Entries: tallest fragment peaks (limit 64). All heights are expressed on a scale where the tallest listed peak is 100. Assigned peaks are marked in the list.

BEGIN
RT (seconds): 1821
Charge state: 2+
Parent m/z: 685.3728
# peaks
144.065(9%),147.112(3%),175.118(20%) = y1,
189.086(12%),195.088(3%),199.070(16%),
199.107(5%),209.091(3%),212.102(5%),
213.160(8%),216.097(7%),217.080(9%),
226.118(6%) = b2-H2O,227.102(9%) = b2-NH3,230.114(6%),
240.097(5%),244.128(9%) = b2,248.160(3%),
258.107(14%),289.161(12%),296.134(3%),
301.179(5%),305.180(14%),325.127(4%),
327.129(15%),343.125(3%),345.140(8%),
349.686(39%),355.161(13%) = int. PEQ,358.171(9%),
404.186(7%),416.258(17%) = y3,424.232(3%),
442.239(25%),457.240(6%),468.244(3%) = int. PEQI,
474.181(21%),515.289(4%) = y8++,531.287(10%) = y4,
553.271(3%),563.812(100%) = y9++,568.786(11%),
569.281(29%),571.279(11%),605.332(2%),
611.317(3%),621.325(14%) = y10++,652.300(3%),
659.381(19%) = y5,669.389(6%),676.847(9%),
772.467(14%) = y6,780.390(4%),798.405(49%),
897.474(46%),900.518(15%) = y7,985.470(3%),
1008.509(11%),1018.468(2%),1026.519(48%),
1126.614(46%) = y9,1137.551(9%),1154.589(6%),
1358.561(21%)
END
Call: KDPEQIKDQIR
Confidence: 99%
Lower-ranked matches: nothing close
PTMs: none
Mass error: -3.7 ppm
Share of listed intensity explained: 35%
Backbone bonds with an ion: 9 of 10
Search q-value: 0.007
Measured neutral mass: 1368.731 Da
Residues the ladder does not order: Q9-I10

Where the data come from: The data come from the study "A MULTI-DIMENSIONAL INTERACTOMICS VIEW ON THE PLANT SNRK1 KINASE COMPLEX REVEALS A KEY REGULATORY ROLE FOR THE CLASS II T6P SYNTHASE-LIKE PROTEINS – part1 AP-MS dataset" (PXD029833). The material is from Arabidopsis thaliana. The protease used was trypsin.